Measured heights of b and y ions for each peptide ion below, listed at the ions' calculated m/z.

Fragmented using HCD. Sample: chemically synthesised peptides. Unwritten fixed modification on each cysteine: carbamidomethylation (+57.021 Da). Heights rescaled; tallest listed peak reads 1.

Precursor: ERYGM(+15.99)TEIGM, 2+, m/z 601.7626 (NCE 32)
m/z 150.058 I 0.43 (y1), m/z 207.080 I 0.50 (y2), m/z 286.151 I 0.08 (b2), m/z 320.164 I 0.08 (y3), m/z 442.184 I 0.02 (b7++)
m/z 506.236 I 0.04 (b4), m/z 653.271 I 0.14 (b5), m/z 754.311 I 0.17 (y7), m/z 883.361 I 1.00 (b7), m/z 996.445 I 0.25 (b8)
m/z 1053.467 I 0.13 (b9)

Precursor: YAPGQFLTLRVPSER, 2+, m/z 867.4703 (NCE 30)
m/z 175.119 I 0.44 (y1), m/z 235.108 I 0.06 (b2), m/z 304.162 I 0.02 (y2), m/z 391.194 I 0.01 (y3), m/z 479.277 I 0.02 (y8++)
m/z 488.246 I 0.23 (y4), m/z 517.241 I 0.01 (b5), m/z 535.819 I 0.02 (y9++), m/z 587.315 I 0.10 (y5), m/z 609.354 I 0.04 (y10++)
m/z 664.309 I 0.01 (b6), m/z 672.377 I 0.01 (b12++), m/z 673.383 I 0.03 (y11++), m/z 743.416 I 0.02 (y6), m/z 750.420 I 1.00 (y13++)
m/z 785.939 I 0.14 (y14++), m/z 856.500 I 0.02 (y7), m/z 957.548 I 0.02 (y8), m/z 1070.632 I 0.02 (y9), m/z 1147.626 I 0.04 (b10)
m/z 1217.700 I 0.01 (y10), m/z 1246.694 I 0.05 (b11), m/z 1343.747 I 0.01 (b12), m/z 1499.833 I 0.01 (y13), m/z 1559.822 I 0.18 (b14)

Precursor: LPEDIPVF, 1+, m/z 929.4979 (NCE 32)
m/z 211.144 I 0.09 (b2), m/z 265.155 I 0.04 (y2), m/z 340.187 I 0.05 (b3), m/z 362.207 I 0.24 (y3), m/z 455.214 I 1.00 (b4)
m/z 475.292 I 0.02 (y4), m/z 568.298 I 0.23 (b5), m/z 665.350 I 0.02 (b6), m/z 764.419 I 0.01 (b7), m/z 816.414 I 0.01 (y7)

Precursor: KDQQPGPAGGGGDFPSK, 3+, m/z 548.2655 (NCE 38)
m/z 147.113 I 0.11 (y1), m/z 234.145 I 0.19 (y2), m/z 244.129 I 0.08 (b2), m/z 250.627 I 0.05 (b4++), m/z 299.153 I 0.09 (b5++)
m/z 327.664 I 0.14 (b6++), m/z 331.198 I 1.00 (y3), m/z 354.172 I 0.07 (y7++), m/z 372.188 I 0.07 (b3), m/z 376.190 I 0.02 (b7++)
m/z 478.266 I 0.40 (y4), m/z 495.238 I 0.08 (y11++), m/z 500.246 I 0.48 (b4), m/z 572.275 I 0.03 (y13++), m/z 593.293 I 0.07 (y5)
m/z 636.304 I 0.09 (y14++), m/z 650.314 I 0.10 (y6), m/z 654.321 I 0.75 (b6), m/z 707.336 I 0.15 (y7), m/z 764.357 I 0.14 (y8)
m/z 821.379 I 0.48 (y9), m/z 892.416 I 0.25 (y10), m/z 989.469 I 0.06 (y11), m/z 1046.490 I 0.05 (y12)

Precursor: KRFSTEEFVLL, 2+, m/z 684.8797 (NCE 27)
m/z 132.102 I 0.04 (y1), m/z 245.186 I 0.38 (y2), m/z 285.203 I 0.01 (b2), m/z 344.254 I 0.02 (y3), m/z 439.722 I 0.05 (b7++)
m/z 513.256 I 0.46 (b8++), m/z 562.790 I 1.00 (b9++), m/z 619.332 I 0.64 (b10++), m/z 620.352 I 0.01 (b5), m/z 749.394 I 0.05 (b6)
m/z 878.437 I 0.11 (b7), m/z 1025.505 I 0.21 (b8), m/z 1124.573 I 0.51 (b9), m/z 1237.658 I 0.04 (b10)

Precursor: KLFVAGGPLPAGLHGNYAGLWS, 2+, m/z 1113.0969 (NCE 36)
m/z 242.186 I 0.45 (b2), m/z 292.129 I 0.65 (y2), m/z 389.255 I 0.83 (b3), m/z 405.213 I 0.13 (y3), m/z 488.323 I 1.00 (b4)
m/z 533.272 I 0.15 (y5), m/z 559.360 I 0.95 (b5), m/z 616.382 I 0.40 (b6), m/z 673.403 I 0.53 (b7), m/z 679.901 I 0.20 (b14++)
m/z 696.335 I 0.08 (y6), m/z 708.411 I 0.18 (b15++), m/z 765.433 I 0.52 (b16++), m/z 810.378 I 0.23 (y7), m/z 846.965 I 0.35 (b17++)
m/z 882.483 I 0.37 (b18++), m/z 883.540 I 0.65 (b9), m/z 910.994 I 0.58 (b19++), m/z 967.536 I 0.48 (b20++), m/z 980.593 I 0.05 (b10)
m/z 992.507 I 0.03 (y20++), m/z 1004.458 I 0.37 (y9), m/z 1060.576 I 0.15 (b21++), m/z 1108.651 I 0.08 (b12), m/z 1174.564 I 0.13 (y11)
m/z 1221.735 I 0.20 (b13), m/z 1245.601 I 0.05 (y12), m/z 1342.654 I 0.25 (y13), m/z 1358.794 I 0.10 (b14)